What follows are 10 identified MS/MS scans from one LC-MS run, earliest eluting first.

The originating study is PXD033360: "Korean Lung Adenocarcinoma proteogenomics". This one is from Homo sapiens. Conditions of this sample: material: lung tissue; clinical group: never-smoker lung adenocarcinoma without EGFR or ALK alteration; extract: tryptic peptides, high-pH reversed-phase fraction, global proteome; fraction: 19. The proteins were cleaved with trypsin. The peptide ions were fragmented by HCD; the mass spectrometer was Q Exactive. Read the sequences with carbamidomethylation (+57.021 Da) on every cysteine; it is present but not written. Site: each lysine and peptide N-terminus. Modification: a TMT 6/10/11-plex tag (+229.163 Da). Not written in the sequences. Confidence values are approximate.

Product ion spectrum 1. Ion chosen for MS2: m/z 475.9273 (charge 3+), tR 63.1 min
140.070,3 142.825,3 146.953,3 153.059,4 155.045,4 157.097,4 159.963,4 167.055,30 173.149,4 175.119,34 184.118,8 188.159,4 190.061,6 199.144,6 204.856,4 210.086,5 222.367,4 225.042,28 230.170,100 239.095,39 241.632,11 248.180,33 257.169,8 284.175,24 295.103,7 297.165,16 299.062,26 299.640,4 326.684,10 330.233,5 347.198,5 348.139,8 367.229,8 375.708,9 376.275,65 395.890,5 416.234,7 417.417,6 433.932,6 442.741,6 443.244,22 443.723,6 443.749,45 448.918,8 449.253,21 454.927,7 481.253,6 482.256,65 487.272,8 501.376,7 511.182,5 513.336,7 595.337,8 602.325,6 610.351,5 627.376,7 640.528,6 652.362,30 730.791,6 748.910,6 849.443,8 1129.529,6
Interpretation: HDIGM[+15.9949]NHK
How sure: 99%
Runners-up: nothing close
Ion assignments:
184.118	b1++
230.170	intact tag
241.632	b2++
257.169	y2++
326.684	b4++
367.229	b1
376.275	y1
482.256	b2
513.336	y2
595.337	b3
610.351	y3-NH3
627.376	y3
652.362	b4
849.443	b6-CH4SO

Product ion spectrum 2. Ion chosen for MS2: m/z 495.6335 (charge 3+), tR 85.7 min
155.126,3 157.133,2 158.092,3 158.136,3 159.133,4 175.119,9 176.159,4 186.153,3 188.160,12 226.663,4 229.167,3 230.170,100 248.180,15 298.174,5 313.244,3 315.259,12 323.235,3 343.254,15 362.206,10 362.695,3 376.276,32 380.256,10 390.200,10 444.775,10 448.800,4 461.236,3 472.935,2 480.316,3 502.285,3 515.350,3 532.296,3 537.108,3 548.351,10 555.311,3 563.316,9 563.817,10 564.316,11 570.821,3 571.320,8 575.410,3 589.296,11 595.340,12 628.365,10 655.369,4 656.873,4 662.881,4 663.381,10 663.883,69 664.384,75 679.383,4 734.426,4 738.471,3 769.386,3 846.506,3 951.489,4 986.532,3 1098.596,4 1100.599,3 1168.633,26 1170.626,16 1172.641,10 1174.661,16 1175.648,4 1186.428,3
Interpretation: IHDENLRK via the M+2 peak
How sure: 99%
Runners-up: nothing close
Ion assignments:
230.170	intact tag
298.174	b3++
315.259	a1
323.235	y3++
343.254	b1
362.695	b4++
376.276	y1
380.256	y4++
444.775	y5++
480.316	b2
502.285	y6++
515.350	y2-NH3
570.821	y7++
571.320	y7++ isotope
595.340	b3

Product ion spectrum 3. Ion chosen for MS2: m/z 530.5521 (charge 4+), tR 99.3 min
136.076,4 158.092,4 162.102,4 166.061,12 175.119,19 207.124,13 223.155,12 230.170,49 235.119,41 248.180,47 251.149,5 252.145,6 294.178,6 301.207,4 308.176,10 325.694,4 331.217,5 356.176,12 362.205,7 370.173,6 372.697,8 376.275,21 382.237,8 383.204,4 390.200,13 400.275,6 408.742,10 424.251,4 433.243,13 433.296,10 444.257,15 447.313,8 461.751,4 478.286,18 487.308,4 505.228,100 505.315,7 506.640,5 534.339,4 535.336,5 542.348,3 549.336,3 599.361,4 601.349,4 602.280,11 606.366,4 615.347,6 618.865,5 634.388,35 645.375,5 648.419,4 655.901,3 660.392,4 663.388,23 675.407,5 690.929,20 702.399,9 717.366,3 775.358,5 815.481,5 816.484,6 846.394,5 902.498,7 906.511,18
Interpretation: CDPHIGLLHR[+28.0313]GTEK
How sure: 85%
Runners-up: nothing close
Ion assignments:
230.170	intact tag
362.205	a1
370.173	b4++
376.275	y1
390.200	b1
487.308	y2-H2O
505.228	b2
505.315	y2
506.640	y11+++
549.336	y7++
602.280	b3
606.366	y3
634.388	y9++
645.375	y4-H2O
663.388	y4
690.929	y10++

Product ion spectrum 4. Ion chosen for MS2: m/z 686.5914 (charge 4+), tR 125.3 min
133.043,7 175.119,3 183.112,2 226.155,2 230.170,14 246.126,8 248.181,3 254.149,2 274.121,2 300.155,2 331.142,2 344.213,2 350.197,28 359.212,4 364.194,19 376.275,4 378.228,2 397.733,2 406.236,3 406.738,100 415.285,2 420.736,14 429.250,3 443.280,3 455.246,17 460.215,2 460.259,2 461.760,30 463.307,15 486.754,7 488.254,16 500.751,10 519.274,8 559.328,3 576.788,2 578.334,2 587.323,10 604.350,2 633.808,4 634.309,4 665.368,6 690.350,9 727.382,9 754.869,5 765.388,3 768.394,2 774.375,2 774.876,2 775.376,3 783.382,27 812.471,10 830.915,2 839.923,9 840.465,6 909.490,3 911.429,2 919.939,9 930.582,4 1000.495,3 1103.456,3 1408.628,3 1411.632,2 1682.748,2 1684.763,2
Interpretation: EEVM[+15.9949]GLCIGELNDDTRSDSK via the M+1 peak
How sure: 99%
Runners-up: nothing close
Ion assignments:
133.043	Imm-C(cam)
230.170	intact tag
300.155	int(IGE)
331.142	int(GLC)
359.212	b1
376.275	y1
460.215	int(DTRS)
460.259	a2
461.760	y6++
463.307	y2
488.254	b2
519.274	y7++
559.328	a3
576.788	y8++
578.334	y3
587.323	b3
633.808	y9++
634.309	y9++ isotope
665.368	y4
690.350	y10++
727.382	b5-CH4SO
754.869	y11++
774.375	y12-H2O++
774.876	y12-NH3++
775.376	y12-NH3++ isotope
783.382	y12++
830.915	y13-H2O++
839.923	y13++
840.465	b6-CH4SO
911.429	y14-NH3++
919.939	y14++
1000.495	b7-CH4SO

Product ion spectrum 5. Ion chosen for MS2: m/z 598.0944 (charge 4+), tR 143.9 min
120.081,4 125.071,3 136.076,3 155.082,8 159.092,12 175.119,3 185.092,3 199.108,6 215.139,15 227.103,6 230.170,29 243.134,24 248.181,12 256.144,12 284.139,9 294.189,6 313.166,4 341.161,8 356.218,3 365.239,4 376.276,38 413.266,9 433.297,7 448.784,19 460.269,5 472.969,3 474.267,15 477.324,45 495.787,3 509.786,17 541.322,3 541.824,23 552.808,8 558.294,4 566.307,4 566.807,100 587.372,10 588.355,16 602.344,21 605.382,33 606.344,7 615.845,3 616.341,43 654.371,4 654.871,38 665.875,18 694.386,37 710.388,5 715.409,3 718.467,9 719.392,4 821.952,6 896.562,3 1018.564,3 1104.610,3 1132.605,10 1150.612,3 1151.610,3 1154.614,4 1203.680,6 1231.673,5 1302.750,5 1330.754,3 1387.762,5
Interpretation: RQFASQANVVGPWIQTK via the M+1 peak
How sure: 99%
Runners-up: nothing close
Ion assignments:
120.081	Imm-F
155.082	int(GP)
159.092	Imm-W
230.170	intact tag
256.144	int(PW-CO)
284.139	int(PW)
294.189	y3-H2O++
341.161	int(GPW)
376.276	y1
474.267	b6++
477.324	y2
509.786	b7++
558.294	b8-NH3++
566.807	b8++
587.372	y3-H2O
588.355	y3-NH3
605.382	y3
616.341	b9++
665.875	b10++
694.386	b11++
715.409	b4-NH3
718.467	y4
1018.564	b7
1104.610	a8
1132.605	b8
1203.680	a9
1231.673	b9
1302.750	a10
1330.754	b10
1387.762	b11

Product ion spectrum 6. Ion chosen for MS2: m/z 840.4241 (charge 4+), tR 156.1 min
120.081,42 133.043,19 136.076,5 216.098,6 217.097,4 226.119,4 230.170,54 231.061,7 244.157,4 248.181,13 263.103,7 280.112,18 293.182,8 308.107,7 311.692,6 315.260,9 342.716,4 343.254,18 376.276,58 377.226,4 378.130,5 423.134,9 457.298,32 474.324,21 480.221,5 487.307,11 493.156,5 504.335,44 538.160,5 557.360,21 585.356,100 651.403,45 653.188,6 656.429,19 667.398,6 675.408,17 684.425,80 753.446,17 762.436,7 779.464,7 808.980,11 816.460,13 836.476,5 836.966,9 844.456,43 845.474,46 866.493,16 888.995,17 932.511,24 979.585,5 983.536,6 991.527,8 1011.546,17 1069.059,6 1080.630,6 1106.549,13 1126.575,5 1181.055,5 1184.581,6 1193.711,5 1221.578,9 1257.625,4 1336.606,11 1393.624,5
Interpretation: LNQVCFDDDGTSSPQDRLTLSQFQK via the M+1 peak
How sure: 99%
Runners-up: nothing close
Ion assignments:
120.081	Imm-F
133.043	Imm-C(cam)
216.098	int(SQ)
226.119	int(PQ)
230.170	intact tag
231.061	int(DD)
244.157	y2-NH3++
263.103	int(FD)
280.112	int(CF-CO)
308.107	int(CF)
315.260	a1
343.254	b1
376.276	y1
378.130	int(FDD)
423.134	int(CFD)
457.298	b2
487.307	y2-NH3
493.156	int(FDDD)
504.335	y2
538.160	int(CFDD)
557.360	a3
585.356	b3
651.403	y3
656.429	a4
667.398	b4-NH3
675.408	y9++
684.425	b4
762.436	y4-NH3
779.464	y4
816.460	a5
836.476	y12-H2O++
836.966	y12-NH3++
844.456	b5
845.474	y12++
866.493	y5
888.995	y13++
932.511	y14++
979.585	y6
991.527	b6
1011.546	y16++
1069.059	y17++
1080.630	y7
1106.549	b7
1126.575	y18++
1181.055	b19-H2O++
1193.711	y8
1221.578	b8
1257.625	y20++
1336.606	b9
1393.624	b10

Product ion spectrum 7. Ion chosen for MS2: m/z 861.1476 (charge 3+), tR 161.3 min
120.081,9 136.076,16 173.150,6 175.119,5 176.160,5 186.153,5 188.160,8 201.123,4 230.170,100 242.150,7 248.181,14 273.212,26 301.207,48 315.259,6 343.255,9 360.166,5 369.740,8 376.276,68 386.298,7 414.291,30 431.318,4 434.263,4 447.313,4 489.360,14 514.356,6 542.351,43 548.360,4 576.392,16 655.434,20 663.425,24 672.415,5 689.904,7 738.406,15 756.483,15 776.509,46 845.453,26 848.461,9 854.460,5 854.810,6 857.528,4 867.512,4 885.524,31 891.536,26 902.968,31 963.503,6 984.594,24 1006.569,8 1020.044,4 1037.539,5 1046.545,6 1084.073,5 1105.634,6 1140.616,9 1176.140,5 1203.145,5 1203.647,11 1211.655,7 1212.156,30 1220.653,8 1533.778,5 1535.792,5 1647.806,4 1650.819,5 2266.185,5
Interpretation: ALQLTEVYGRDVDDLSSIK via the M+1 peak
How sure: 99%
Runners-up: nothing close
Ion assignments:
136.076	Imm-Y
201.123	int(LS)
230.170	intact tag
242.150	int(LQ)
273.212	a1
301.207	b1
376.276	y1
386.298	a2
414.291	b2
489.360	y2
514.356	a3
542.351	b3
576.392	y3
655.434	b4
663.425	y4
738.406	b11++
756.483	b5
776.509	y5
845.453	b13++
848.461	y13++
854.810	precursor-H2O+++
857.528	a6
867.512	b6-H2O
885.524	b6
891.536	y6
902.968	b14++
963.503	y15++
984.594	b7
1006.569	y7
1020.044	y16++
1037.539	b17-H2O++
1046.545	b17++
1084.073	y17++
1105.634	y8
1140.616	y18++
1220.653	y9

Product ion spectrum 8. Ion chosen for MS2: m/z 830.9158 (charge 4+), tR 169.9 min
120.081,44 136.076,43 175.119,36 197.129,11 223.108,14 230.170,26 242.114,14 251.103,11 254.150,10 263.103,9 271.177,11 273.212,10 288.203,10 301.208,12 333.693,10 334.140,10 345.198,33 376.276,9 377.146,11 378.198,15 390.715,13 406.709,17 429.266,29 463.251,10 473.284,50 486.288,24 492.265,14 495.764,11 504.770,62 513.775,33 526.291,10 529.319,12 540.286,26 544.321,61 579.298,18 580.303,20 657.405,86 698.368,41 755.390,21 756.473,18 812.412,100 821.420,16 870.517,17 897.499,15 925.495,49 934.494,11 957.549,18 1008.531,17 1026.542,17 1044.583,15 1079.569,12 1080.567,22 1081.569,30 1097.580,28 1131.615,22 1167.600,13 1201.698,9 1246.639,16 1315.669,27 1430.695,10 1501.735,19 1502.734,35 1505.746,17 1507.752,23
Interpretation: AQGPDGGLTASTYSYLGGFDSSSNVLAGQLR via the M+2 peak
How sure: 99%
Runners-up: nothing close
Ion assignments:
120.081	Imm-F
136.076	Imm-Y
175.119	y1
223.108	int(YS-CO)
230.170	intact tag
251.103	int(YS)
263.103	int(FD)
271.177	y2-NH3
273.212	a1
288.203	y2
301.208	b1
377.146	int(GGFD)
429.266	b2
473.284	y4
486.288	b3
544.321	y5
657.405	y6
698.368	b5
755.390	b6
756.473	y7
812.412	b7
870.517	y8
897.499	a8
925.495	b8
957.549	y9
1008.531	b9-H2O
1026.542	b9
1044.583	y10
1079.569	b10-H2O
1080.567	b10-H2O isotope
1081.569	b10-H2O 2nd isotope
1097.580	b10
1131.615	y11
1246.639	y12
1507.752	y15

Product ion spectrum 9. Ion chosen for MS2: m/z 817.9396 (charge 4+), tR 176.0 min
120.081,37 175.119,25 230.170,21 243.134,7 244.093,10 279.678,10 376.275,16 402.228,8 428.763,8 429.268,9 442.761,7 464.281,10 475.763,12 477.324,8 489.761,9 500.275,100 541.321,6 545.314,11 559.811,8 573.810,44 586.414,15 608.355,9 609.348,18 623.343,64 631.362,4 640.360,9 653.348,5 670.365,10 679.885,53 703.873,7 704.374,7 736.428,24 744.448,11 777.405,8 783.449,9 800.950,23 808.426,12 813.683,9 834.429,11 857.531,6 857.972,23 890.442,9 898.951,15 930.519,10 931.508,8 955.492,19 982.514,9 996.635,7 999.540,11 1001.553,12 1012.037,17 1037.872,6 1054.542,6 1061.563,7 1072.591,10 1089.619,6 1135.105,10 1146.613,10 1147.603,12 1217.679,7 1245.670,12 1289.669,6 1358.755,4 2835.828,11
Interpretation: DRVGVQDFVLLENFTSEAAFIENLRR via the M+1 peak
How sure: 99%
Runners-up: nothing close
Ion assignments:
120.081	Imm-F
175.119	y1
230.170	intact tag
243.134	int(LE)
244.093	int(QD)
279.678	y4++
442.761	b6++
500.275	b7++
541.321	y4-NH3
545.314	y9++
573.810	b8++
623.343	b9++
640.360	b4-NH3
653.348	y11++
670.365	y5-NH3
679.885	b10++
703.873	y12++
704.374	y12++ isotope
736.428	b11++
777.405	y13++
783.449	y6-NH3
800.950	b12++
834.429	y14++
857.972	b13++
890.442	y15-NH3++
898.951	y15++
930.519	y7-NH3
931.508	b14++
955.492	y16++
982.514	b7-NH3
999.540	b7
1001.553	y8-NH3
1012.037	y17++
1061.563	y18++
1072.591	y9-NH3
1089.619	y9
1135.105	y19++
1146.613	b8
1217.679	a9
1245.670	b9
1358.755	b10

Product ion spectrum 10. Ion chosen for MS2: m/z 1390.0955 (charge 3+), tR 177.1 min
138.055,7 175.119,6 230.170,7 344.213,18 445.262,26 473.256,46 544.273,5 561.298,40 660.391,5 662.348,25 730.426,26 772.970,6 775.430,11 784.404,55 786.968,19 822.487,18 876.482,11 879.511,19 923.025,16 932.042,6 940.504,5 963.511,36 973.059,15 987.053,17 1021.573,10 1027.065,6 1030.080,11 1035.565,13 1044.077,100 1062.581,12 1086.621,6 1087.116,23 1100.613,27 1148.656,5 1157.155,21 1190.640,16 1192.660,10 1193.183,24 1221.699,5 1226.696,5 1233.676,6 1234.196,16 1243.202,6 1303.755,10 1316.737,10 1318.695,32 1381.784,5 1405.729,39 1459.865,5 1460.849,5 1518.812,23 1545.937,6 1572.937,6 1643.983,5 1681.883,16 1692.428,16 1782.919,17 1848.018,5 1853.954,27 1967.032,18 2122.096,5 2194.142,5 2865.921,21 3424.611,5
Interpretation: NEPVDRPPVLLIANSQNILATYLSGAQVSTITPTSTR via the M+2 peak
How sure: 99%
Runners-up: nothing close
Ion assignments:
175.119	y1
230.170	intact tag
344.213	b1
445.262	a2
473.256	b2
544.273	y5-NH3
561.298	y5
662.348	y6
730.426	b11++
775.430	y7
784.404	b5
786.968	b12++
822.487	b13++
876.482	y8
879.511	b14++
923.025	b15++
940.504	b6
963.511	y9
987.053	b16++
1035.565	b17-NH3++
1044.077	b17++
1062.581	y10
1100.613	b18++
1148.656	b19-NH3++
1157.155	b19++
1190.640	y11
1233.676	b9
1234.196	b21-H2O++
1243.202	b21++
1318.695	y13
1405.729	y14
1518.812	y15
1572.937	b12
1643.983	b13
1681.883	y16
1782.919	y17
1853.954	y18
1967.032	y19